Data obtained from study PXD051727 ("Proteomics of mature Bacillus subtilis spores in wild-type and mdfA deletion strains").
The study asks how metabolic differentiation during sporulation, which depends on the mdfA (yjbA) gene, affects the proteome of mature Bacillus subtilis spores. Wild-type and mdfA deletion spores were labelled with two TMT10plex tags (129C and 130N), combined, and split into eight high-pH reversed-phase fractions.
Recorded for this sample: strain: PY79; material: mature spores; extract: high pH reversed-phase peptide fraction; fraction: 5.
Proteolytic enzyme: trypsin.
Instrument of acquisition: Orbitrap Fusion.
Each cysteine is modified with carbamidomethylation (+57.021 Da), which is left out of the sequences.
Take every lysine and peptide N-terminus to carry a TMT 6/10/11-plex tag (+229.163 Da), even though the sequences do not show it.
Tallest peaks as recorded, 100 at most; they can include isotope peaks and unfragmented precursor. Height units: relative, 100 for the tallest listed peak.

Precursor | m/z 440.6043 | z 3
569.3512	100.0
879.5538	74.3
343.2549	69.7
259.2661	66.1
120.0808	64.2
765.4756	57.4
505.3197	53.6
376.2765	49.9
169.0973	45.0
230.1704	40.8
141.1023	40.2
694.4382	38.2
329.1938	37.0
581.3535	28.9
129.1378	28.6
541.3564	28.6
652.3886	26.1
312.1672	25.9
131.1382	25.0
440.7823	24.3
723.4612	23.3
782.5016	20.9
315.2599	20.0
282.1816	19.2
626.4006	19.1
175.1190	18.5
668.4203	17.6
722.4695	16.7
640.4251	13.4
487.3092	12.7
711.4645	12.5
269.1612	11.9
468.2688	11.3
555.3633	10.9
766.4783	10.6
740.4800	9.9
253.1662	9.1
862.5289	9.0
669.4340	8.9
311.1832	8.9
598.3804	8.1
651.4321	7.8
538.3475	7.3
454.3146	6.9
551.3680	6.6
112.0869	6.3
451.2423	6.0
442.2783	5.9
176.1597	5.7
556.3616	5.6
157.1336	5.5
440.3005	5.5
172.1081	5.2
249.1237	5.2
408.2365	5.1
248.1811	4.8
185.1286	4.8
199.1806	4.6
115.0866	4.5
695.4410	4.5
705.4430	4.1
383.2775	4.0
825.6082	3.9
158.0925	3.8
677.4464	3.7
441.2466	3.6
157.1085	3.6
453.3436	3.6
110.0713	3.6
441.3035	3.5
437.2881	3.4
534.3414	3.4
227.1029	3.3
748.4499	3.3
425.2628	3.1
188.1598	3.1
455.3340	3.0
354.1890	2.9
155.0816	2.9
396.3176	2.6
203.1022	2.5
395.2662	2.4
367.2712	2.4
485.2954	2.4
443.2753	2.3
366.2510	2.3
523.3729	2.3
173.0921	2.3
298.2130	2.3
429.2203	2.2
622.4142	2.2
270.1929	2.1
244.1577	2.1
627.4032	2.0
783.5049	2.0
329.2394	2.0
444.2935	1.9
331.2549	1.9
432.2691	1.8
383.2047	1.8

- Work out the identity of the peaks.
  376.2765 y1
505.3197 y2
253.1662 y2++
652.3886 y3
343.2549 b1
569.3512 b3
668.4203 b4
487.3092 y2-H2O
244.1577 y2-H2O++
315.2599 a1
541.3564 a3
640.4251 a4
120.0808 immonium F
230.1704 whole tag
129.1378 reporter ion
131.1382 reporter ion

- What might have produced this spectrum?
  LPEVFEK
Conf.: 95%

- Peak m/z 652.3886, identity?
  The ion y3 gives the peak at m/z 652.3886; it corresponds to the last 3 residues (FEK), charge 1+.

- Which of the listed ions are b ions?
  b1, b3 and b4.

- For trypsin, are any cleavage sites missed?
  Zero.

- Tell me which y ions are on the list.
  y1, y2 and y3.